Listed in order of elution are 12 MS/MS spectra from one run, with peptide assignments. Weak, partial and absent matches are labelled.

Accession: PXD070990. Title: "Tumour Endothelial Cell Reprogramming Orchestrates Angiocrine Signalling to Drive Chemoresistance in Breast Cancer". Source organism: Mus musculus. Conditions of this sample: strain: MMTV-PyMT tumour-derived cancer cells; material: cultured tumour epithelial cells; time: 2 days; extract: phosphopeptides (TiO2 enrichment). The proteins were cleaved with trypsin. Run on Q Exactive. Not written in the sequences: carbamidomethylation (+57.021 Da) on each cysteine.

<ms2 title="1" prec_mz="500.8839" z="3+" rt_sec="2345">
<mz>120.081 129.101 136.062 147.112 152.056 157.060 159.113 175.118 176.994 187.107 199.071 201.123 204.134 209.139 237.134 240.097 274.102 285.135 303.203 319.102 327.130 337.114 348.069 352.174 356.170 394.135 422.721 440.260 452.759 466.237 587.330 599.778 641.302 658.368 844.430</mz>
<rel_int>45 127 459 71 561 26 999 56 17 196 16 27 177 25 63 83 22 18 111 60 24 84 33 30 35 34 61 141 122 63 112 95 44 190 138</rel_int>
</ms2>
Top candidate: SVES(ph)SSGEAFHVGK (confidence 0.70); or SVESS(ph)SGEAFHVGK (confidence 0.20)
The peaks do not settle the modification site.
Assignments for the leading candidate: {"F immonium": 120.081, "y1-H2O": 129.101, "y1": 147.112, "a2": 159.113, "b2": 187.107, "y2": 204.134, "HV-CO internal": 209.139, "HV internal": 237.134, "SGE internal": 274.102, "FH internal": 285.135, "y3": 303.203, "AFH internal": 356.170, "y8 2+": 422.721, "y4": 440.260, "y9 2+": 466.237, "y5": 587.330, "y6": 658.368, "y8": 844.430}

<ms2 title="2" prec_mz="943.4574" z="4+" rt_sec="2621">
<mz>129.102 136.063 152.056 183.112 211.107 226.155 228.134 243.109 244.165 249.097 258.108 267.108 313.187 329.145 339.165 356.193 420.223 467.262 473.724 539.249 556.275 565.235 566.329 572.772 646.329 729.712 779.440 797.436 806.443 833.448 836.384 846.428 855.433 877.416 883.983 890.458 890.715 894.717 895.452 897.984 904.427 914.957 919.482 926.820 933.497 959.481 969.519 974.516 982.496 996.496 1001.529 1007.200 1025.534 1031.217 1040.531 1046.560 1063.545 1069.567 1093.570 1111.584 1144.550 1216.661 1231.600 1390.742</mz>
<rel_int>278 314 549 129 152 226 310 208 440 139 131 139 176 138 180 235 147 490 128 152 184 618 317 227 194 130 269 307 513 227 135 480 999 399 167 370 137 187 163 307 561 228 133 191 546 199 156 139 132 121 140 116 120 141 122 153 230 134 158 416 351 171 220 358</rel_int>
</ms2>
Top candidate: LNQEALQTGRPLS(ph)PIGHAPGPSVKPTS(ph)PSKPGS(ph)PK (confidence 0.85)
Assignments: {"y1-H2O": 129.102, "b2-NH3": 211.107, "y2-H2O": 226.155, "b2": 228.134, "NQ internal": 243.109, "y2": 244.165, "QE internal": 258.108, "y3-H3PO4": 313.187, "QEA internal": 329.145, "b3-NH3": 339.165, "b3": 356.193, "y5-H3PO4": 467.262, "y9-H3PO4 2+": 473.724, "b5-NH3": 539.249, "b5": 556.275, "y5": 565.235, "PGPSVK internal": 566.329, "y11-H3PO4 2+": 572.772, "y8-H3PO4": 779.440, "y17-H3PO4 2+": 855.433, "y8": 877.416, "b17-H3PO4 2+": 897.984, "y17 2+": 904.427, "b18-H3PO4 2+": 933.497, "y19-H3PO4 2+": 959.481, "b18 2+": 982.496, "b10-H2O": 1093.570, "b10": 1111.584, "y11-H3PO4": 1144.550, "b13-H3PO4": 1390.742}

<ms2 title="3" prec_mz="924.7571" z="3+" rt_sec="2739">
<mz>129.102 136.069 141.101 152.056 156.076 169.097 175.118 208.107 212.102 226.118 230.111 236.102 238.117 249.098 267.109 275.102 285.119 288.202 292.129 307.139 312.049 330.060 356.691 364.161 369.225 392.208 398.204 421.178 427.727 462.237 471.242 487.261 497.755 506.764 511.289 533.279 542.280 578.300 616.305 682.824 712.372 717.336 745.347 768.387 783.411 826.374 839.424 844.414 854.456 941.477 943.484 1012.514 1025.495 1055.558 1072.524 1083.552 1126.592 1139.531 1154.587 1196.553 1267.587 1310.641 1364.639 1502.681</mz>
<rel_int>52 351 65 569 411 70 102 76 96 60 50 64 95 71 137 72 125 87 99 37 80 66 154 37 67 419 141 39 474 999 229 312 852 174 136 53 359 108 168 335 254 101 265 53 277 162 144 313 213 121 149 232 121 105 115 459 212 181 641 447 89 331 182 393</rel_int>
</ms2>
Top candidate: RPAASSAAAASAAASS(ph)PAGGGGEAQELLEH (confidence 0.95)
Assignments: {"PA-CO internal": 141.101, "y1": 156.076, "PA internal": 169.097, "AAS-H2O internal": 212.102, "PAG internal": 226.118, "AAS internal": 230.111, "y2-H2O": 267.109, "y2": 285.119, "b8 2+": 356.691, "b9 2+": 392.208, "y3": 398.204, "b10 2+": 427.727, "b11-H2O 2+": 462.237, "b11 2+": 471.242, "b12-H2O 2+": 497.755, "b12 2+": 506.764, "y4": 511.289, "b13-H2O 2+": 533.279, "b13 2+": 542.280, "y14 2+": 682.824, "b8": 712.372, "y15-H3PO4 2+": 717.336, "y6": 768.387, "b9": 783.411, "y7": 839.424, "b11": 941.477, "b12": 1012.514, "y9": 1025.495, "a13": 1055.558, "b13": 1083.552, "a14": 1126.592, "y11": 1139.531, "b14": 1154.587, "y12": 1196.553, "y13": 1267.587, "b16-H3PO4": 1310.641, "y14": 1364.639}

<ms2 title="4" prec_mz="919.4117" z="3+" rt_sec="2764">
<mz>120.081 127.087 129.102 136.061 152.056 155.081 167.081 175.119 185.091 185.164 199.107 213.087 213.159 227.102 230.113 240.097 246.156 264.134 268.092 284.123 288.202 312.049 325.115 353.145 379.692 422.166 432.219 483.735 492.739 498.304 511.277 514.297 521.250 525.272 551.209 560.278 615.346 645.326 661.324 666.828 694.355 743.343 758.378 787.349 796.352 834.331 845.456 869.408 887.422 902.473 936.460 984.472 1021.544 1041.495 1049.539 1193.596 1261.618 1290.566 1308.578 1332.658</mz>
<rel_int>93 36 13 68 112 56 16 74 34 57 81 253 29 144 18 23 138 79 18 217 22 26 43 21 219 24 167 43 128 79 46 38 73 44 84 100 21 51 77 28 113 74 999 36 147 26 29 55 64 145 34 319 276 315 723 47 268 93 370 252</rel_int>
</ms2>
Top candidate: IVERPYSGFPDASS(ph)EGPEPTQGEAR (confidence 0.60); or IVERPYSGFPDAS(ph)SEGPEPTQGEAR (confidence 0.40)
The peaks do not settle the modification site.
Assignments for the leading candidate: {"F immonium": 120.081, "GP-CO internal": 127.087, "GP internal": 155.081, "y1": 175.119, "PD-CO internal": 185.091, "a2": 185.164, "PT internal": 199.107, "PD internal": 213.087, "b2": 213.159, "PE internal": 227.102, "TQ internal": 230.113, "y2": 246.156, "PDA internal": 284.123, "y7 2+": 379.692, "y4": 432.219, "y9-H2O 2+": 483.735, "y9 2+": 492.739, "b4": 498.304, "y10 2+": 521.250, "b9 2+": 525.272, "y5": 560.278, "y6": 661.324, "b12 2+": 666.828, "y7": 758.378, "b7": 845.456, "y8-H2O": 869.408, "y8": 887.422, "b8": 902.473, "y9": 984.472, "a9": 1021.544, "y10": 1041.495, "b9": 1049.539, "b11": 1261.618, "b12": 1332.658}

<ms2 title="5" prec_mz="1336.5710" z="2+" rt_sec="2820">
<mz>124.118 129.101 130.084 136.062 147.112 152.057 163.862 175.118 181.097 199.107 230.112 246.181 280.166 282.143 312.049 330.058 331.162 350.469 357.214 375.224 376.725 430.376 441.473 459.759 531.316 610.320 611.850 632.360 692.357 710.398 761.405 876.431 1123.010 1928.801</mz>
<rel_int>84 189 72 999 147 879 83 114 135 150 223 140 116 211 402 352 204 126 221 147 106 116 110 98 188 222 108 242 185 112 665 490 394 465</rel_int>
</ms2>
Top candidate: TQTPTVQEES(ph)EEEEVDETGVEVK (confidence 0.65); or TQTPT(ph)VQEESEEEEVDETGVEVK (confidence 0.20)
The peaks do not settle the modification site.
Assignments for the leading candidate: {"y1-H2O": 129.101, "y1-NH3": 130.084, "y1": 147.112, "b2": 230.112, "y2": 246.181, "b3": 331.162, "y3-H2O": 357.214, "y3": 375.224, "y5": 531.316, "b6-H2O": 610.320, "y6": 632.360, "y7": 761.405, "y8": 876.431}

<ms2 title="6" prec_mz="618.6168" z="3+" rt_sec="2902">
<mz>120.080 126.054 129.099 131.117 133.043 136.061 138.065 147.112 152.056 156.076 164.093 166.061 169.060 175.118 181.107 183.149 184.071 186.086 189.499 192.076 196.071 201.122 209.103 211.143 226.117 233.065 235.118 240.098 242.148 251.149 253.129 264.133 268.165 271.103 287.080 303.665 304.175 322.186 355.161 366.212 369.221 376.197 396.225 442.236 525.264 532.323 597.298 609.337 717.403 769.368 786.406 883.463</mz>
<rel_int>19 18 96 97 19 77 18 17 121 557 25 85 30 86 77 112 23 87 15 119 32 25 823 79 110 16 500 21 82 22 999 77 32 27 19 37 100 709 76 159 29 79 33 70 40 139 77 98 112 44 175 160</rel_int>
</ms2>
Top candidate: AHLPLGQSNS(ph)CGSVLPH (confidence 0.50); or AHLPLGQS(ph)NSCGSVLPH (confidence 0.45)
The peaks do not settle the modification site.
Assignments for the leading candidate: {"C(cam) immonium": 133.043, "y1-H2O": 138.065, "y1": 156.076, "a2": 181.107, "LP-CO internal": 183.149, "GQ internal": 186.086, "b2": 209.103, "LP internal": 211.143, "y2-H2O": 235.118, "HL internal": 251.149, "y2": 253.129, "PLG internal": 268.165, "b3-H2O": 304.175, "b3": 322.186, "y3": 366.212, "PLGQ internal": 396.225, "b5": 532.323, "PLGQSN internal": 597.298, "y6": 609.337, "b7": 717.403, "y7": 769.368}

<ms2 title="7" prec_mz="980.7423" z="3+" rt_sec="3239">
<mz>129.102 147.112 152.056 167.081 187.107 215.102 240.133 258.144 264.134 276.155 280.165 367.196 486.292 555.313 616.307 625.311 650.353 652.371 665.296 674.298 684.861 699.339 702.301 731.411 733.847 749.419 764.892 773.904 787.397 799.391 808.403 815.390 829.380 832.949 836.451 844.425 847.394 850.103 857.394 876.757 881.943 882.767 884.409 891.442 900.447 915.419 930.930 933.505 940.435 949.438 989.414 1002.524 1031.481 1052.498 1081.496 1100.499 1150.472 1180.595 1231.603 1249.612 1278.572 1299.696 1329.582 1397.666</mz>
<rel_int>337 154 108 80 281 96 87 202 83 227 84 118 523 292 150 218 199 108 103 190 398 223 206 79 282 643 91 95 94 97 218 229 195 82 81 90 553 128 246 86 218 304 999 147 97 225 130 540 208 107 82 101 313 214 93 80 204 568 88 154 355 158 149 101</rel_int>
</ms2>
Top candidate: DVSDERLS(ph)PAKS(ph)PSLS(ph)PSPPS(ph)PIEK (confidence 0.90); or DVSDERLS(ph)PAKS(ph)PS(ph)LSPSPPS(ph)PIEK (confidence 0.10)
The peaks do not settle the modification site.
Assignments for the leading candidate: {"y1-H2O": 129.102, "y1": 147.112, "a2": 187.107, "b2": 215.102, "y2-H2O": 258.144, "y2": 276.155, "y4": 486.292, "y5-H3PO4": 555.313, "y6-H3PO4": 652.371, "b12-H3PO4 2+": 674.298, "y13-H3PO4 2+": 699.339, "b6": 702.301, "y7-H3PO4": 749.419, "a7": 787.397, "b7": 815.390, "y7-H2O": 829.380, "y8-H3PO4": 836.451, "y7": 847.394, "b8-H3PO4": 884.409, "y17-H3PO4 2+": 930.930, "y9-H3PO4": 933.505, "y9": 1031.481, "b10-H3PO4": 1052.498, "y10-H3PO4": 1100.499, "b10": 1150.472, "b11-H3PO4": 1180.595, "b11": 1278.572, "y13-H3PO4": 1397.666}

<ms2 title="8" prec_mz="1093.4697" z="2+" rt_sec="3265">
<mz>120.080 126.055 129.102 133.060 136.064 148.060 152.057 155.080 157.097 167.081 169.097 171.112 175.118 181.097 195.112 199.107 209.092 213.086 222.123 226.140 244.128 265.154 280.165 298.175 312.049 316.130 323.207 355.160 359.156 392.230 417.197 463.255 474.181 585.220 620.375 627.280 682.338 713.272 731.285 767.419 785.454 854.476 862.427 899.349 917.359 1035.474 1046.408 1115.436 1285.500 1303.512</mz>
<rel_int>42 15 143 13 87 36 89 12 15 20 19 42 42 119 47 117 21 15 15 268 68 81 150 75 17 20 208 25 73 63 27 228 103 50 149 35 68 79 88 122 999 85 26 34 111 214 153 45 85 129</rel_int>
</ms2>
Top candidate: DKDDQEWESTS(ph)PPKPTVF (confidence 0.90); or DKDDQEWES(ph)TSPPKPTVF (confidence 0.10)
The peaks do not settle the modification site.
Assignments for the leading candidate: {"F immonium": 120.080, "PT-CO internal": 171.112, "PT-H2O internal": 181.097, "PP internal": 195.112, "PT internal": 199.107, "b2": 244.128, "y2": 265.154, "PTV-H2O internal": 280.165, "PTV internal": 298.175, "EW internal": 316.130, "PPK internal": 323.207, "b3": 359.156, "y4": 463.255, "b4": 474.181, "b5-NH3": 585.220, "PPKPTV internal": 620.375, "b6-H2O": 713.272, "b6": 731.285, "y7": 785.454, "y8-H3PO4": 854.476, "b7-H2O": 899.349, "b7": 917.359, "b8": 1046.408, "b9-H2O": 1115.436, "b11-H3PO4": 1303.512}

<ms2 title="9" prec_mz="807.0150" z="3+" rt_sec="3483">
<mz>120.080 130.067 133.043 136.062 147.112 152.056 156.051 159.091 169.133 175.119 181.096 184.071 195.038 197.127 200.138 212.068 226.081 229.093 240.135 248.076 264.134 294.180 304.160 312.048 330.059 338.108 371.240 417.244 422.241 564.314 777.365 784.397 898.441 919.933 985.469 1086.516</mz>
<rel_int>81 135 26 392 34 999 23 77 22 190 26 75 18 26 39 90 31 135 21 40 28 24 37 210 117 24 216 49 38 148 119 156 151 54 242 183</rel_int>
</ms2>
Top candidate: NNWS(ph)PPVQSNETSNGYFLER (confidence 0.95)
Assignments: {"F immonium": 120.080, "W immonium": 159.091, "y1": 175.119, "b2-NH3": 212.068, "b2": 229.093, "PPV internal": 294.180, "y2": 304.160, "y3": 417.244, "PPVQ internal": 422.241, "y4": 564.314, "b7-H3PO4": 777.365, "y6": 784.397, "y7": 898.441, "y8": 985.469, "y9": 1086.516}

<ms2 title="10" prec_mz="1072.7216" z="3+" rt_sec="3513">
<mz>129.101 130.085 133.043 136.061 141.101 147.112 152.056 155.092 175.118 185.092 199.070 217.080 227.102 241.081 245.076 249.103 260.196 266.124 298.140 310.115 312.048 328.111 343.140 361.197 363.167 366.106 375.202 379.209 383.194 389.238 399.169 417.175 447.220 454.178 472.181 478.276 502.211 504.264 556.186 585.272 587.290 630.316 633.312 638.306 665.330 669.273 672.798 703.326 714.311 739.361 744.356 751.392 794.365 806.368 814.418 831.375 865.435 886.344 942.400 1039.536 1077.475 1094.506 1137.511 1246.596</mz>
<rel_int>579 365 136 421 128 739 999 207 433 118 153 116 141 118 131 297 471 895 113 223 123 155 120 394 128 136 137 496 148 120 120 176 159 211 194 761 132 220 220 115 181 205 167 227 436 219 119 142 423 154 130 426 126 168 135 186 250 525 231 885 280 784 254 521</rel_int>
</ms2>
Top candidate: HQIVCINNDLS(ph)EEES(ph)DDES(ph)EEDEIK (confidence 0.95)
Assignments: {"y1-H2O": 129.101, "y1-NH3": 130.085, "C(cam) immonium": 133.043, "y1": 147.112, "y2": 260.196, "b2": 266.124, "b3-H2O": 361.197, "b3": 379.209, "y3": 389.238, "b4": 478.276, "y4": 504.264, "y5": 633.312, "b5": 638.306, "b12-H3PO4 2+": 703.326, "b6": 751.392, "y7-H3PO4": 831.375, "b7": 865.435, "b9-NH3": 1077.475, "b9": 1094.506}

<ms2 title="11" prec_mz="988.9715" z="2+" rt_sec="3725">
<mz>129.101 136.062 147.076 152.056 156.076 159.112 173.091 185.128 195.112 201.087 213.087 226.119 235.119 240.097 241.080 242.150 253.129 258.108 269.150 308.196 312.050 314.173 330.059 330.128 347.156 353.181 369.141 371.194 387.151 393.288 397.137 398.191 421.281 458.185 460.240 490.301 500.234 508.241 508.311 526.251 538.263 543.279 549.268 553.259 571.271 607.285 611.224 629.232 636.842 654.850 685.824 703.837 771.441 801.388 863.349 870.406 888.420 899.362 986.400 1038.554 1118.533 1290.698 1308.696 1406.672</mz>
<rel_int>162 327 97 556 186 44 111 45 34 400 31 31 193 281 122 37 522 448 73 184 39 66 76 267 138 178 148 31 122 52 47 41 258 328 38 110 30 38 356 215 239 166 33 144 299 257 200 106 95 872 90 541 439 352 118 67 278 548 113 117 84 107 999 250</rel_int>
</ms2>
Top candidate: AEEQLPPLLSPPS(ph)PSTPH (confidence 0.95)
Assignments: {"y1": 156.076, "a2": 173.091, "PP internal": 195.112, "b2": 201.087, "y2-H2O": 235.119, "EQ-H2O internal": 240.097, "QL internal": 242.150, "y2": 253.129, "EQ internal": 258.108, "LPP internal": 308.196, "b3": 330.128, "EQL-H2O internal": 353.181, "EEQ-H2O internal": 369.141, "EQL internal": 371.194, "EEQ internal": 387.151, "LPPL internal": 421.281, "b4": 458.185, "EEQL internal": 500.234, "PPLLS internal": 508.311, "y5": 538.263, "a5": 543.279, "b5-H2O": 553.259, "b5": 571.271, "y6-H3PO4": 607.285, "y13-H3PO4 2+": 654.850, "y13 2+": 703.837, "y8-H3PO4": 801.388, "y9-H3PO4": 888.420, "y8": 899.362, "y9": 986.400, "y13-H3PO4": 1308.696, "y13": 1406.672}

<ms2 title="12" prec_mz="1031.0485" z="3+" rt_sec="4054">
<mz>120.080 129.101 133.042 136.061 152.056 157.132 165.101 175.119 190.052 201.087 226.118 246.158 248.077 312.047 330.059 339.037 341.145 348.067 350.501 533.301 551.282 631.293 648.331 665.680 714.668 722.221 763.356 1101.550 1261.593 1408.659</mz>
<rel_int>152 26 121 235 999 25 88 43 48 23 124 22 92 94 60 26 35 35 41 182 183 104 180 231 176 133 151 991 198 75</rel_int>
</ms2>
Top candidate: ATDS(ph)HS(ph)DS(ph)EEELAAFCPQLDDSTVAR (confidence 0.30); or AT(ph)DSHS(ph)DS(ph)EEELAAFCPQLDDSTVAR (confidence 0.20); or AT(ph)DS(ph)HSDS(ph)EEELAAFCPQLDDSTVAR (confidence 0.20); or AT(ph)DS(ph)HS(ph)DSEEELAAFCPQLDDSTVAR (confidence 0.20)
The peaks do not settle the modification site.
Assignments for the leading candidate: {"F immonium": 120.080, "C(cam) immonium": 133.042, "y1": 175.119, "PQ internal": 226.118, "y2": 246.158, "y5": 533.301, "y10 2+": 551.282, "y11 2+": 631.293, "y6": 648.331, "b11-H3PO4 2+": 665.680, "b11 2+": 714.668, "b12-H3PO4 2+": 722.221, "y7": 763.356, "y10": 1101.550, "y11": 1261.593, "y12": 1408.659}